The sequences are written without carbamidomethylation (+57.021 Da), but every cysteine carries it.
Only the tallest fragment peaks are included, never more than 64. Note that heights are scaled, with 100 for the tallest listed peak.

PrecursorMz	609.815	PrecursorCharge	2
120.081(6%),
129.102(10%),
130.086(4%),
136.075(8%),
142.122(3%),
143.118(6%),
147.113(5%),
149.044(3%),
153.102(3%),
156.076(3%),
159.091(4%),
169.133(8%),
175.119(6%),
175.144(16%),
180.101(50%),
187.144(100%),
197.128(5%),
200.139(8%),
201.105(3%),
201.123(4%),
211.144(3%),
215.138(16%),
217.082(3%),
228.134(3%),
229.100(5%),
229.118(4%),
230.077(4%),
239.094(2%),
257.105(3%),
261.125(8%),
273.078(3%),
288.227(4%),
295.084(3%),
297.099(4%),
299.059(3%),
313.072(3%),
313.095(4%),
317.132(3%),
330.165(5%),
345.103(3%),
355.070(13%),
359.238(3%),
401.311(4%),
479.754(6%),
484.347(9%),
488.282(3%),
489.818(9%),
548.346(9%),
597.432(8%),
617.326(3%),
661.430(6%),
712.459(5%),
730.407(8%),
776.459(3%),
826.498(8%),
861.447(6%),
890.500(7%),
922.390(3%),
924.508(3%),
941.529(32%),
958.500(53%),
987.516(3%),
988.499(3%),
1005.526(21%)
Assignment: LM(ox)PMLEEALR
P(correct): 0.99
Formula: C52H91N13O16S2
Calculated monoisotopic mass: 1217.6148 Da
Share of listed intensity explained: 18%
Cleavages seen: 7 of 9
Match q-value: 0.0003
From protein: Importin-4 (IPO4, Q8TEX9)
Location: 353-362
Observed mass: 1217.615 Da
Peptide ends: one end was not made by the enzyme
Residues the ladder does not order: L1-M2, A8-L9
Annotated peaks:
120.081(6%) ?,
129.102(10%) ?,
130.086(4%) ?,
136.075(8%) ?,
142.122(3%) ?,
143.118(6%) ?,
147.113(5%) ?,
149.044(3%) ?,
153.102(3%) ?,
156.076(3%) ?,
159.091(4%) ?,
169.133(8%) ?,
175.119(6%) y1,
175.144(16%) ?,
180.101(50%) ?,
187.144(100%) ?,
197.128(5%) b2-CH4SO,
200.139(8%) ?,
201.105(3%) ?,
201.123(4%) ?,
211.144(3%) ?,
215.138(16%) ?,
217.082(3%) ?,
228.134(3%) ?,
229.100(5%) ?,
229.118(4%) ?,
230.077(4%) ?,
239.094(2%) ?,
257.105(3%) ?,
261.125(8%) b2,
273.078(3%) ?,
288.227(4%) ?,
295.084(3%) ?,
297.099(4%) ?,
299.059(3%) ?,
313.072(3%) ?,
313.095(4%) ?,
317.132(3%) ?,
330.165(5%) ?,
345.103(3%) ?,
355.070(13%) ?,
359.238(3%) y3,
401.311(4%) ?,
479.754(6%) y8^2,
484.347(9%) ?,
488.282(3%) y4,
489.818(9%) ?,
548.346(9%) ?,
597.432(8%) ?,
617.326(3%) y5,
661.430(6%) ?,
712.459(5%) ?,
730.407(8%) y6,
776.459(3%) ?,
826.498(8%) ?,
861.447(6%) y7,
890.500(7%) ?,
922.390(3%) ?,
924.508(3%) ?,
941.529(32%) ?,
958.500(53%) y8,
987.516(3%) ?,
988.499(3%) ?,
1005.526(21%) ?

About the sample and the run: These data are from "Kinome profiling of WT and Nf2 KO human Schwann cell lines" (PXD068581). Sample from Homo sapiens. The proteins were cleaved with trypsin. Data were collected with HCD fragmentation on Q Exactive HF.